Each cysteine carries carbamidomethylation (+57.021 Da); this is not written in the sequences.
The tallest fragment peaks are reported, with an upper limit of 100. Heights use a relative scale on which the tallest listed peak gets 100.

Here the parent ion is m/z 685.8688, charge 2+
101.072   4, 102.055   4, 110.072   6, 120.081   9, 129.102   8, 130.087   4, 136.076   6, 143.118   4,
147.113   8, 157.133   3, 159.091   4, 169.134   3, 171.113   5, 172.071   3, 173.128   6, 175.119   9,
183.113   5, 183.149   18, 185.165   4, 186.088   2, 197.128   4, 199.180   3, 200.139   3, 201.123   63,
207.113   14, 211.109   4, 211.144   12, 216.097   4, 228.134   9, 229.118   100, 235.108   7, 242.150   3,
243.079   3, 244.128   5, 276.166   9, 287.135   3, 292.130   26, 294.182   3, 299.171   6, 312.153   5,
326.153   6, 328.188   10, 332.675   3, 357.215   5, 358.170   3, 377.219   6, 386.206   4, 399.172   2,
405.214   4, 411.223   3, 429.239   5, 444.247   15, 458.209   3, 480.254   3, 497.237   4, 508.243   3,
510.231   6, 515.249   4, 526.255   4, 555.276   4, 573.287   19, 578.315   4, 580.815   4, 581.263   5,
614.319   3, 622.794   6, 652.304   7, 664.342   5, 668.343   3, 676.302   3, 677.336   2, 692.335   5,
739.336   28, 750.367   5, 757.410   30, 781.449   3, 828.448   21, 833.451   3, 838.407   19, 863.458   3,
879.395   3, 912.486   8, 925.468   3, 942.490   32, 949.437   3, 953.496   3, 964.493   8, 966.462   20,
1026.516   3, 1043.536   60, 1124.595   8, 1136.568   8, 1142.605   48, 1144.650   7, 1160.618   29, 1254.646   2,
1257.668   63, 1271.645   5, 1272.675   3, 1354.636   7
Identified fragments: 102.055 imm. E; 129.102 y1-H2O; 130.087 y1-NH3; 147.113 y1; 186.088 int NA; 201.123 a2; 211.109 b2-H2O; 216.097 int TN; 229.118 b2; 244.128 y2; 287.135 int TNA; 328.188 b3; 357.215 y3; 358.170 int TNAA; 386.206 int VTNA; 411.223 b4-H2O; 429.239 b4; 444.247 y4; 526.255 b5-NH3; 555.276 y5-H2O; 573.287 y5; 614.319 b6; 757.410 y7; 828.448 y8; 925.468 y9-NH3; 942.490 y9; 1026.516 y10-NH3; 1043.536 y10; 1124.595 y11-H2O; 1142.605 y11; 1271.645 y12
First choice: VEVTNAAIESLD[Dehydrated]K
ID confidence: 90%
Not ruled out: -
Mods: dehydration on D12
Monoisotopic mass: 1369.7089 Da
Precursor mass error: +10.3 ppm
Intensity explained: 49%
Cleavages seen: 11 of 12
Neutral mass: 1369.723 Da

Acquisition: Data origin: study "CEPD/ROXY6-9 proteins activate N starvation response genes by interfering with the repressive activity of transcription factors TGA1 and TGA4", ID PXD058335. This one is from Arabidopsis thaliana. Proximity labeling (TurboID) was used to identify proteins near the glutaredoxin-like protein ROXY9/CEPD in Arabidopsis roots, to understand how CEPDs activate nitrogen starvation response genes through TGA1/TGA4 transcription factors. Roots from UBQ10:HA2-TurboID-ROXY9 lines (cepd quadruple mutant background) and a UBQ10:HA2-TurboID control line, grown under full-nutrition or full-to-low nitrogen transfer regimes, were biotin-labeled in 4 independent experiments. The sample: strain: Col-0; material: root; treatment: biotin 150 µM, 1 h; extract: streptavidin pull-down of biotinylated proteins. The peptides result from digestion with trypsin. Acquired on Q Exactive HF. Multiply charged fragments may be listed at their singly charged m/z, since the data were charge-deconvoluted.